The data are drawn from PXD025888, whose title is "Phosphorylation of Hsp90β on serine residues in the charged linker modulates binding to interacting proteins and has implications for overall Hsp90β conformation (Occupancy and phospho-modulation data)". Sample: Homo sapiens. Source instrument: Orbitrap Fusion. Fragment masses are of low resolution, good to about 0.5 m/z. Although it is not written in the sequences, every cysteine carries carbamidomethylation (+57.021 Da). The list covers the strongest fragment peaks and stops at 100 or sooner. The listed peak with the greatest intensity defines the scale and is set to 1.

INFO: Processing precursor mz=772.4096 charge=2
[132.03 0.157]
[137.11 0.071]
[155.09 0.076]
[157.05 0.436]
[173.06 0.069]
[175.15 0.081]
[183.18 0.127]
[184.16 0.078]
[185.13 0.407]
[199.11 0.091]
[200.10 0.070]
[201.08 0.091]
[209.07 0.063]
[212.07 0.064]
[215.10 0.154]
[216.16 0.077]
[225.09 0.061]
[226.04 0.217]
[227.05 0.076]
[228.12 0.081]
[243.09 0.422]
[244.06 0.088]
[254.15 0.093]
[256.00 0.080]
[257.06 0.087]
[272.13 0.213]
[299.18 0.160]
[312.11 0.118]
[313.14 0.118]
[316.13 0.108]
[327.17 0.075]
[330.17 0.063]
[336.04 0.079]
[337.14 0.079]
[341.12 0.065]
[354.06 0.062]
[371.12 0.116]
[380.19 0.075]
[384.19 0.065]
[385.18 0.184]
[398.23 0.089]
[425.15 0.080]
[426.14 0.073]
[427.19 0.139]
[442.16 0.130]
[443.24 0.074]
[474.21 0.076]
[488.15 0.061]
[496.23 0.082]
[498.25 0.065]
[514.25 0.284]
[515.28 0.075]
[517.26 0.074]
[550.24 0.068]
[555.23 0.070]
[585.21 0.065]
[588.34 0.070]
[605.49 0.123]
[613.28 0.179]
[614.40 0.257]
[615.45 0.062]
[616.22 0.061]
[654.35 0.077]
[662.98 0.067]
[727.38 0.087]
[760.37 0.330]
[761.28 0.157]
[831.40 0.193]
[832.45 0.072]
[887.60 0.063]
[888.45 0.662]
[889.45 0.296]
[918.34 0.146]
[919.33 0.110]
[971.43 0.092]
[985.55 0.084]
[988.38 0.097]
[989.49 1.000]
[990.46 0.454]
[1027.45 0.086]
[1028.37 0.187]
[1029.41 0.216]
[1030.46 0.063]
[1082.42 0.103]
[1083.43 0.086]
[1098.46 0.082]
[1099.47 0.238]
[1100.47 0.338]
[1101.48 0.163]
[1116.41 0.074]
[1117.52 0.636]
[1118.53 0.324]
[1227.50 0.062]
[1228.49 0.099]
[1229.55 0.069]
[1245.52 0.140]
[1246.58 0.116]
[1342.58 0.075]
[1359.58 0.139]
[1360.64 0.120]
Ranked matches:
1. AINQQTGAFVEISR(+10) [99%]
PTMs: a heavy SILAC label on R14; Chemical formula: C60[13C]6H108N16[15N]4O22; Calculated monoisotopic mass: 1542.8030 Da; Bond coverage: 10 of 13; Protein: Far upstream element-binding protein 2 (KHSRP, Q92945); Residues: 449-462
Peak assignments:
* 989.49 = y(9)
* 888.45 = y(8)
* 1117.52 = y(10)
* 990.46 = y(9)+i
* 157.05 = a(2)
* 185.13 = y(1) or b(2)
* 760.37 = y(6)
* 1118.53 = y(10)+i
* 889.45 = y(8)+i
* 514.25 = y(4)
* 272.13 = y(2)
* 831.40 = y(7)
* 385.18 = y(3)
* 613.28 = y(5)
* 299.18 = b(3)
* 761.28 = y(6)+i
* 1245.52 = y(11)
* 1359.58 = y(12) or b(13)
* 427.19 = b(4)
* 1246.58 = y(11)+i
* 254.15 = y(2)-H2O
* 496.23 = y(4)-H2O
* 515.28 = y(4)+i
* 832.45 = y(7)+i
* 555.23 = b(5)
* 1030.46 = b(10)